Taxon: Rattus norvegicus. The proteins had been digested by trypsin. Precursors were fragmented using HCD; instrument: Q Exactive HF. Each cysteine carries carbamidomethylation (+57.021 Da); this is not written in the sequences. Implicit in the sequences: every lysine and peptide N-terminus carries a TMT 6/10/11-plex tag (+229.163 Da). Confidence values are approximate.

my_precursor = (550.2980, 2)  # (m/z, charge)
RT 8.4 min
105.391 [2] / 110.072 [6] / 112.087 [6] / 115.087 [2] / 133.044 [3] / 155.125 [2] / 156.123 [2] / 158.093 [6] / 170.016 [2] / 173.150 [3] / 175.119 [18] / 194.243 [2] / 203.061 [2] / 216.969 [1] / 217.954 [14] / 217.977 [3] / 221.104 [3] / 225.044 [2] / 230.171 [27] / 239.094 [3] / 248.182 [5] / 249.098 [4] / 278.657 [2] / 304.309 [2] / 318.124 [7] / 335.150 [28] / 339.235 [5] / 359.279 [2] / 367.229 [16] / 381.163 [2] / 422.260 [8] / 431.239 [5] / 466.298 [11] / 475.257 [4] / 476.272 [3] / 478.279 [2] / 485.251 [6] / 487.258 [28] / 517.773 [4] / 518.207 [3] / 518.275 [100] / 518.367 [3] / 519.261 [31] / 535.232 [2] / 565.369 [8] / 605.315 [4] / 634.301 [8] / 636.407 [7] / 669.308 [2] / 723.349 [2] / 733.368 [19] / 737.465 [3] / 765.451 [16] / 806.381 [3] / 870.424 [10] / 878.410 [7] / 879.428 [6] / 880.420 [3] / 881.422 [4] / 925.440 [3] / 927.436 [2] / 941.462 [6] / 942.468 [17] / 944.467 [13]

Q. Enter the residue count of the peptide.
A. The peptide has 7 residues.

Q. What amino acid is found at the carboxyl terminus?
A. Arginine, symbol R.

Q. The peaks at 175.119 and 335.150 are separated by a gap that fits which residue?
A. With a residue mass of 160.031, cysteine (C) with carbamidomethylation matches the gap of 160.031.

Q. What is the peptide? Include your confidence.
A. HVVAECR [99%]

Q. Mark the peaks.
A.
* 110.072 = imm(H)
* 112.087 = imm(R-NH3)
* 133.044 = imm(C(cam))
* 158.093 = y1-NH3
* 175.119 = y1
* 230.171 = intact tag
* 318.124 = y2-NH3
* 335.150 = y2
* 339.235 = a1
* 367.229 = b1
* 466.298 = b2
* 518.207 = y4-NH3
* 535.232 = y4
* 565.369 = b3
* 634.301 = y5
* 636.407 = b4
* 733.368 = y6
* 765.451 = b5